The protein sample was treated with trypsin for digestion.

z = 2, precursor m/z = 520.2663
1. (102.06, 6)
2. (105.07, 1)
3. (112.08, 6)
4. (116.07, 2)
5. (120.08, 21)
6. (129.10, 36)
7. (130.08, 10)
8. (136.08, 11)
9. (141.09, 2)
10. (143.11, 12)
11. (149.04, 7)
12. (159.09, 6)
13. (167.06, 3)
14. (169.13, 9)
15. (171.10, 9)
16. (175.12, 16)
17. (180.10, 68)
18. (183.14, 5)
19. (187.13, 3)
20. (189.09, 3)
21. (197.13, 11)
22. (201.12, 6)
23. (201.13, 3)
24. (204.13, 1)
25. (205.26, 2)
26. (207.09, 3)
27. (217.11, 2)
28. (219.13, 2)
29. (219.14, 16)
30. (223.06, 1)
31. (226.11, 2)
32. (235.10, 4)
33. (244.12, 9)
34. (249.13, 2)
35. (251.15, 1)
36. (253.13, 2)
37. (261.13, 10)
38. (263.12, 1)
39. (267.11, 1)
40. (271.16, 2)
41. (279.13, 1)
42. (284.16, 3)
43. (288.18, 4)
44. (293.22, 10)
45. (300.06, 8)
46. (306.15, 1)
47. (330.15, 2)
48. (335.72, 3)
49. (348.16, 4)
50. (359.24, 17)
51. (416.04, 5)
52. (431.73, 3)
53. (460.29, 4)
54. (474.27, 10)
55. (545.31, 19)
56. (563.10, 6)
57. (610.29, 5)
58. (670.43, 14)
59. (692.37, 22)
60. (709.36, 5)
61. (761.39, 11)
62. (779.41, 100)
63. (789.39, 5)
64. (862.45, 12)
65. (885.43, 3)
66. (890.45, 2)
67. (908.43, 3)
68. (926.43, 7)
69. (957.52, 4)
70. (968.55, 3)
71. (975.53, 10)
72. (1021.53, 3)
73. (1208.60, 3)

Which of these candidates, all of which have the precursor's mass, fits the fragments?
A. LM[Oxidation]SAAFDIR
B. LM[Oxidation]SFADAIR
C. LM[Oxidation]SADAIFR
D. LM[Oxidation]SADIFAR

LM[Oxidation]SFADAIR, labeled B. The b and y ion matches total 5 for A, 7 for B, 5 for C and 5 for D.

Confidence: confident
Peak assignments: y4 474.27, y5 545.31, y6 692.37, y7 779.41, y8 926.43, b2 261.13, b3 348.16, y7-H2O 761.39, y8-CH4SO 862.45, y8-H2O 908.43, b2-CH4SO 197.13, b3-CH4SO 284.16, b3-H2O 330.15